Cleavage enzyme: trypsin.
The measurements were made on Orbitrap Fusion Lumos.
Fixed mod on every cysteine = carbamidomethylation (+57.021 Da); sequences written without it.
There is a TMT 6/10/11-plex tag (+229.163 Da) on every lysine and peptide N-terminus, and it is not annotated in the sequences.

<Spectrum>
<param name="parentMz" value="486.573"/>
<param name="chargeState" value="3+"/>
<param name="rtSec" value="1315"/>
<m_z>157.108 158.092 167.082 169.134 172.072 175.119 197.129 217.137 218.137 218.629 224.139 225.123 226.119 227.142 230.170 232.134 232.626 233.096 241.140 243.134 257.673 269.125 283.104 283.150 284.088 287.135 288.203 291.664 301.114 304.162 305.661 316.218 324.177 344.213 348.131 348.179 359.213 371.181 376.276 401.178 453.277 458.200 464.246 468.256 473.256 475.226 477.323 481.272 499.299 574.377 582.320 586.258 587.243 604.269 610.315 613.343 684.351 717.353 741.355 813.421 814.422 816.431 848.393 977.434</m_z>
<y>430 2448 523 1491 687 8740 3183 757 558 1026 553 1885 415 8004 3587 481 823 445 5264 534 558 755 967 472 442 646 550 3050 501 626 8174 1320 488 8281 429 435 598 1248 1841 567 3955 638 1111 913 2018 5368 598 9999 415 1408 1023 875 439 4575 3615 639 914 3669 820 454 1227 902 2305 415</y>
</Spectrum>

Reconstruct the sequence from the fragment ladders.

From precursor m/z 486.573 and charge 3+, the neutral mass comes to 1456.697 Da.

The y series is read from the C-terminus and starts from water plus a proton (19.018):
y1 175.119: +156.101 = R
y2 304.162: +129.043 = E
y4 475.226: +171.064 = possibly G + N (order not shown)
y5 604.269: +129.043 = E
y6 717.353: +113.084 = L/I
y7 848.393: +131.040 = M
y8 977.434: +129.041 = E
MH+ exceeds the last y ion by 480.27, corresponding to possibly H + N, after taking off the terminal +229.16 (order not shown)

b fragments, read from the N-terminus, starting with one proton (1.007):
b1 344.213: +343.206 = N with the terminal +229.16
b2 481.272: +137.059 = H
b3 610.315: +129.043 = E
b4 741.355: +131.040 = M

These singly charged ions give only part of the sequence: NHEMLE<gap 171.064>ER. Mass does not tell L from I, so L stands for either.

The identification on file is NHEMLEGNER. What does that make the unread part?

The gap of 171.064 is GN, calculated 171.064.
Peptide mass: 1456.693 Da (calculated).

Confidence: confident, 99%
Interpreted peaks: y1 +R (175.119), y2 +E (304.162), y4 +GN (475.226), y5 +E (604.269), y6 +L (717.353), y7 +M (848.393), y8 +E (977.434), b1 +N (344.213), b2 +H (481.272), b2^2 (241.140), b3 +E (610.315), b3^2 (305.661), b4 +M (741.355), b4^2 (371.181), y1-18 (157.108), y1-17 (158.092), y2-17 (287.135), y3-17 (401.178), y4-17 (458.200), y5-18 (586.258), y5-17 (587.243), b2-17 (464.246), b2-18^2 (232.134), b2-17^2 (232.626), a1 (316.218), a2 (453.277), a3 (582.320), GN internal (172.072), LE-18 internal (225.123), LE internal (243.134), EGN-18 internal (283.104), EGN internal (301.114), cleaved tag (230.170)